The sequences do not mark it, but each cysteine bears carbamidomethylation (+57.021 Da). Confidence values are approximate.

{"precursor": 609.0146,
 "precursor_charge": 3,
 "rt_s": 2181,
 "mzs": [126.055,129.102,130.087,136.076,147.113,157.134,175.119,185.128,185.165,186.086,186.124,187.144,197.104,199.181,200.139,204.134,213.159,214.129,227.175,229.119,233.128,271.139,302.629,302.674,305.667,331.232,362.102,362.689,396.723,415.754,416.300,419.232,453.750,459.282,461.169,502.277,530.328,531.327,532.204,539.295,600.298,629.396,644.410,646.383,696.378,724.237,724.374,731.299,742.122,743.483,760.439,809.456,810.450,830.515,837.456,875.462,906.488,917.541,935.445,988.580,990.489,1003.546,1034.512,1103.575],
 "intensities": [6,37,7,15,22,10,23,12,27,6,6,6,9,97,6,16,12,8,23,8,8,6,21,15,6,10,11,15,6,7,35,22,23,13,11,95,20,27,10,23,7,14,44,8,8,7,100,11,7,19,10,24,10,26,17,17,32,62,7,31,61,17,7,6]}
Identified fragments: 724.374 -> b7 | 917.541 -> y8 | 644.410 -> y5 | 416.300 -> y3 | 988.580 -> y9 | 531.327 -> y4 | 830.515 -> y7 | 539.295 -> b5 | 175.119 -> y1 | 419.232 -> b8 2+ | 743.483 -> y6 | 837.456 -> b8 | 362.689 -> b7 2+ | 459.282 -> y8 2+ | 197.104 -> b2-NH3 | 214.129 -> b2 | 696.378 -> b14-H2O 2+ | 415.754 -> y7 2+ | 200.139 -> y3-NH3 2+ | 305.667 -> b6 2+
Peptide: GRPLDANLASSVLDKLR
P(correct): 99%
Modifications: none; Elemental formula: C78H137N25O25; Mass error: +0.1 ppm; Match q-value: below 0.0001; Residues whose order the peaks leave open: G1-R2, P3-D5, K15-L16
Another precursor seems to contribute: LIDDMVAQALK (2+), giving 147.113 -> y1 | 227.175 -> b2 | 331.232 -> y3 | 530.328 -> y5 | 629.396 -> y6 | 760.439 -> y7 | 875.462 -> y8 | 990.489 -> y9 | 1103.575 -> y10

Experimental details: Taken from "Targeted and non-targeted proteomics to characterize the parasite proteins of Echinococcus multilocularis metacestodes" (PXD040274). The sample was prepared from Echinococcus multilocularis. Conditions of this sample: material: metacestode vesicle tissue; method: nanoLC C18, Q Exactive, data-dependent label-free. Enzymatic digestion was performed using trypsin. The experiment used HCD for fragmentation.